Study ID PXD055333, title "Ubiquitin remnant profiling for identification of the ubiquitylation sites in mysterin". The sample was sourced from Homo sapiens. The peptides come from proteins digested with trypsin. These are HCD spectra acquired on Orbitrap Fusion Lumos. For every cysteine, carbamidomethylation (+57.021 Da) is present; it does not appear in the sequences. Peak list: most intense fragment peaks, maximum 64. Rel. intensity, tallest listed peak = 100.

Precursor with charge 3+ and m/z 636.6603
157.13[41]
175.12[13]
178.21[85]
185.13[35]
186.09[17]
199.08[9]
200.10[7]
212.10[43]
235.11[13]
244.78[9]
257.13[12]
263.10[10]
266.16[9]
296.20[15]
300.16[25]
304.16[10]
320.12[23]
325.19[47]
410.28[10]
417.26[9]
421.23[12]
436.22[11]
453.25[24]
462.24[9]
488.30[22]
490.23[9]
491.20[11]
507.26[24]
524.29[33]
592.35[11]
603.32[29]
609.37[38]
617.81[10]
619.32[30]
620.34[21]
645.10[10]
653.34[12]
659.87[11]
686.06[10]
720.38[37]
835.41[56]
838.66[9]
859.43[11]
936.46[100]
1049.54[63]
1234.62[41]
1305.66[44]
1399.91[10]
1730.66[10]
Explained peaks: a2 at 157.13; y1 at 175.12; b2 at 185.13; GQ internal at 186.09; DF-CO internal at 235.11; AGQ internal at 257.13; DF internal at 263.10; b3 at 300.16; FGV internal at 304.16; DFG internal at 320.12; y2 at 417.26; y3 at 488.30; y10²⁺ at 617.81; y11²⁺ at 653.34; y5 at 720.38; y6 at 835.41; b9 at 859.43; y7 at 936.46; y8 at 1049.54; y10 at 1234.62; y11 at 1305.66
Rank 1: LADFGVAGQLTDTMAK(gg)R, probability 99%
Chemical formula: C81H134N24O27S | Precursor error: +1.0 ppm | Backbone bonds with an ion: 11 of 16 | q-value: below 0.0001